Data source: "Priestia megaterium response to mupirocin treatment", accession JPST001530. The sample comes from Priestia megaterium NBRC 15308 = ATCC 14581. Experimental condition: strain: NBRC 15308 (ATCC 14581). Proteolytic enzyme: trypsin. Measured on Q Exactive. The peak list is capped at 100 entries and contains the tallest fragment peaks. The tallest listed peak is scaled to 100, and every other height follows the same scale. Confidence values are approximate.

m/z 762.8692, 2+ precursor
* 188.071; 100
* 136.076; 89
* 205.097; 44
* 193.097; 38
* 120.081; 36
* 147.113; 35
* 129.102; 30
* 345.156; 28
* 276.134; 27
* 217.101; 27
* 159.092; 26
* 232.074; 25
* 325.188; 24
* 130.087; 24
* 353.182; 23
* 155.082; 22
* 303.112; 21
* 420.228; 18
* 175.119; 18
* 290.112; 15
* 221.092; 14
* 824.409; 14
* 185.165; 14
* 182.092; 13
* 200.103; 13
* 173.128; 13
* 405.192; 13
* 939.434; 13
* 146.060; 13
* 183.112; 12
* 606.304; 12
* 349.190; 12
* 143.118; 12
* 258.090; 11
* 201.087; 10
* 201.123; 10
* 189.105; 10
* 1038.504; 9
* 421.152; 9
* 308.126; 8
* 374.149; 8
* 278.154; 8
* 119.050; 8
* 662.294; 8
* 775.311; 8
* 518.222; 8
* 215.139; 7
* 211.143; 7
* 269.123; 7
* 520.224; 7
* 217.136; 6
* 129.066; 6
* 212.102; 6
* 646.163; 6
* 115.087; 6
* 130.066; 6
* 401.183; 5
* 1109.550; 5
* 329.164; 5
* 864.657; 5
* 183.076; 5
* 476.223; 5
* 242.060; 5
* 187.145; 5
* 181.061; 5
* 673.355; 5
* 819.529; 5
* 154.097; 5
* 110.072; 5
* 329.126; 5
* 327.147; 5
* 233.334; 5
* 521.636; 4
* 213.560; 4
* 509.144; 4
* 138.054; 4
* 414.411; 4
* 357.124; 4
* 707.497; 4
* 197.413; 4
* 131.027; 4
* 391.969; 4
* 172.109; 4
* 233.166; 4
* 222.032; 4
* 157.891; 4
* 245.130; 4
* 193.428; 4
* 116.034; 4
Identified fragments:
immonium F	120.081
y1-H2O	129.102
y1-NH3	130.087
y1	147.113
immonium W	159.092
a2	189.105
b2	217.101
y2	278.154
internal-CQA	303.112
b3-H2O	327.147
b3	345.156
y3	349.190
internal-CQAA	374.149
internal-AFW	405.192
y4	420.228
y5	606.304
y7	824.409
y8	939.434
y9	1038.504
y10	1109.550
Top hit: LCQAAVDAFWAAMK 0.99
Modified residues: none; Formula: C69H105N17O18S2; Precursor mass error: -1.7 ppm; Bonds covered: 11 of 13; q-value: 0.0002; Order not fixed by the main ion series: L1-C2, A8-F9